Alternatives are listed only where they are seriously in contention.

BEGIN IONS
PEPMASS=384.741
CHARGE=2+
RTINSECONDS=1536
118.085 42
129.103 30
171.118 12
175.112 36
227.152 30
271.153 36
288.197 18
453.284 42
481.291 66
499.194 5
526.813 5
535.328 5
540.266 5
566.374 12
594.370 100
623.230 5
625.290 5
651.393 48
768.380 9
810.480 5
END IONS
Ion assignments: y1 118.085, b2 271.153, y3 288.197, b4 481.291, a5 566.374, b5 594.370, b6 651.393
Match: RNPILGV
Confidence: 0.90
Calculated mass: 767.4654 Da
Intensity explained: 62%
Cleavages seen: 4 of 6
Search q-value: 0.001
Measured neutral mass: 767.467 Da
Order not fixed by the main ion series: R1-N2, P3-I4

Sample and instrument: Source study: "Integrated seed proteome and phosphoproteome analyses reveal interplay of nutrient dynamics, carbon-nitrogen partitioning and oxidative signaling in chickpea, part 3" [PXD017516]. Derived from Cicer arietinum. The protease used was trypsin. The experiment used TripleTOF 6600 as its mass spectrometer.